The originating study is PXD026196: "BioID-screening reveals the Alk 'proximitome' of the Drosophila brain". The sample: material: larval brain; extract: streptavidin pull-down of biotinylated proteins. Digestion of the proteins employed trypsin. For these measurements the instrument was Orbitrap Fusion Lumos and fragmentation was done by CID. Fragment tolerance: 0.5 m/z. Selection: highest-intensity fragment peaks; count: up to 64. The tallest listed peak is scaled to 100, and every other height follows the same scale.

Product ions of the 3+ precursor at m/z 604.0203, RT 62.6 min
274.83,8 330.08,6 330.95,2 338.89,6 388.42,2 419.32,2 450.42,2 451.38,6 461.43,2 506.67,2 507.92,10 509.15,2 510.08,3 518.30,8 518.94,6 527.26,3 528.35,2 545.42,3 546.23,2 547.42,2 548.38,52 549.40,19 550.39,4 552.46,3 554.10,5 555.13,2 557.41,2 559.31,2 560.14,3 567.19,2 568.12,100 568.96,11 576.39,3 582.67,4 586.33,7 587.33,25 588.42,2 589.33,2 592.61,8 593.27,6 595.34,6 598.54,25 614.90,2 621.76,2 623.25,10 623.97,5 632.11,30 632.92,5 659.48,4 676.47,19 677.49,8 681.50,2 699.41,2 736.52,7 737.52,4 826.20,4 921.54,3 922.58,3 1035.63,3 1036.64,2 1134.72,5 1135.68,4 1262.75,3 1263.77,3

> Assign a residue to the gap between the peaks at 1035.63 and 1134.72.
Observed difference: 99.09. Matching residue: valine (V). Residue mass: 99.07.

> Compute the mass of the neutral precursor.
Using (m/z − 1.00728) × 3, the mass is 1809.039 Da.

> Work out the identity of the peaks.
451.38 is y1 | 548.38 is y2 | 676.47 is y3 | 338.89 is y3 2+ | 419.32 is b1 | 736.52 is b4 | 921.54 is b6 | 1035.63 is b7 | 518.30 is b7 2+ | 1134.72 is b8 | 568.12 is b8 2+ | 1262.75 is b9 | 632.11 is b9 2+ | 659.48 is y3-NH3 | 595.34 is a3 | 623.25 is y9 2+ or b3 | 549.40 is y2 isotope | 677.49 is y3 isotope | 737.52 is b4 isotope | 1036.64 is b7 isotope | 1135.68 is b8 isotope | 1263.77 is b9 isotope

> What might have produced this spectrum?
#1 [TMTpro]-NFGIGQNVQPK[TMTpro] [99%]

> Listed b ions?
b1, b4, b6, b7, b8 and b9.